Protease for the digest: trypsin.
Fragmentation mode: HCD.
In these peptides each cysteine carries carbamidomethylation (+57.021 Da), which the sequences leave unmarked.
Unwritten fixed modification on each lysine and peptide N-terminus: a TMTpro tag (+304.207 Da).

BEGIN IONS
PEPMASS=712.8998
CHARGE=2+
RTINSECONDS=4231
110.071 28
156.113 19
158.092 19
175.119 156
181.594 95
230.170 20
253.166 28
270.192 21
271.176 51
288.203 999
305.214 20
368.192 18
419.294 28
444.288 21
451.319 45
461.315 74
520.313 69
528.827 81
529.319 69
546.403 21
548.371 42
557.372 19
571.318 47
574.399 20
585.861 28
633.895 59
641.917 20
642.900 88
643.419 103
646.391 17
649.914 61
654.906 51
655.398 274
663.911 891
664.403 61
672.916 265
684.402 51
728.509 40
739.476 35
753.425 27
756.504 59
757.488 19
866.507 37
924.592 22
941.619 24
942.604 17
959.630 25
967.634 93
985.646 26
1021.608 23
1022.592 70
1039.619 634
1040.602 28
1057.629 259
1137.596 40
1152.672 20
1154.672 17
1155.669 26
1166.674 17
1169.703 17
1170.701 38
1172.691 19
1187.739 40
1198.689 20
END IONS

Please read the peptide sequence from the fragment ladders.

Precursor at m/z 712.8998 and 2+, hence neutral mass 1423.785 Da.

y series | from C-terminus | start H2O + H+ (19.018):
y1 175.119: +156.101 = R
y2 288.203: +113.084 = L/I
y ion 571.318: +283.115 = possibly P + W
y ion 684.402: +113.084 = L/I
From: last y ion; to: whole peptide (MH+); difference: 740.39 = a gap of unknown composition

b ladder, read from the N-terminal end, beginning with a proton (1.007):
b1 461.315: +460.308 = R with the terminal +304.21
b2 574.399: +113.084 = L/I
b ion 1137.596: +563.197 = a gap of unknown composition
What remains between the final b ion and the whole peptide (MH+, less water)? 269.19 = possibly L/I + R

Joining the ladders at b 574.399 and y 684.402: 167.00 = S(+79.97)

These singly charged ions give only part of the sequence: RLS[Phospho]L[283.115]LR. Mass does not tell L from I, so L stands for either.

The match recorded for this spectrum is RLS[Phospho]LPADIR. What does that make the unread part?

PAD accounts for the 283.115 gap (calc. 283.117).
Total: 1423.787 Da calculated, 1423.785 Da from the precursor.

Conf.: 0.99
Explained peaks: y1 = 175.119, y2 = 288.203, y5 = 571.318, y6 = 684.402, b1 = 461.315, b2 = 574.399, b7 = 1137.596, y1-NH3 = 158.092, y2-H2O = 270.192, y2-NH3 = 271.176, y7-H3PO4 = 753.425, y8-H3PO4 = 866.507, b2-NH3 = 557.372, b3-H3PO4 = 643.419, b4-H3PO4 = 756.504, b6-H3PO4 = 924.592, b7-H3PO4 = 1039.619, b7-H3PO4++ = 520.313, a2 = 546.403, precursor-H3PO4++ = 663.911, tag ion = 305.214